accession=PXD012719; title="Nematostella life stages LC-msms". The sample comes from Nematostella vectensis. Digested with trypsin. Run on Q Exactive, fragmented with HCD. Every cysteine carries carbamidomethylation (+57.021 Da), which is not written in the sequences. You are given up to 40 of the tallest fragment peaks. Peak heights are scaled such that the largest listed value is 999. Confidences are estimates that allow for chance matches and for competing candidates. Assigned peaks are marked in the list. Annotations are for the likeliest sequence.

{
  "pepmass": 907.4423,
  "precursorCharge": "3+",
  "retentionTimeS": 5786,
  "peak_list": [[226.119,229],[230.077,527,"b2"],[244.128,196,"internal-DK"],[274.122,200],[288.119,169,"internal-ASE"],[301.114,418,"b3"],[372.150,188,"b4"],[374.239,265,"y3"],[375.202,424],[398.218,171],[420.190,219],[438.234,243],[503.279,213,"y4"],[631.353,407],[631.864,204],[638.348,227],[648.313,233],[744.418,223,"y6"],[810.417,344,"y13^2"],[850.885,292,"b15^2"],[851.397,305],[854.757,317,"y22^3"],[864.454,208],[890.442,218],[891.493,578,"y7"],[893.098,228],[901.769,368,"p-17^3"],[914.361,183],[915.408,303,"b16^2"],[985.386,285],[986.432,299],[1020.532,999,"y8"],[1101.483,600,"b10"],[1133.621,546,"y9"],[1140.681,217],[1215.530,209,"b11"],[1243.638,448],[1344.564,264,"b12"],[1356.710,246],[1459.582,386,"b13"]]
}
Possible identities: {"(+43.01)-DAAASEREIDNEDKIEFIQENLK": 0.70, "other": 0.30}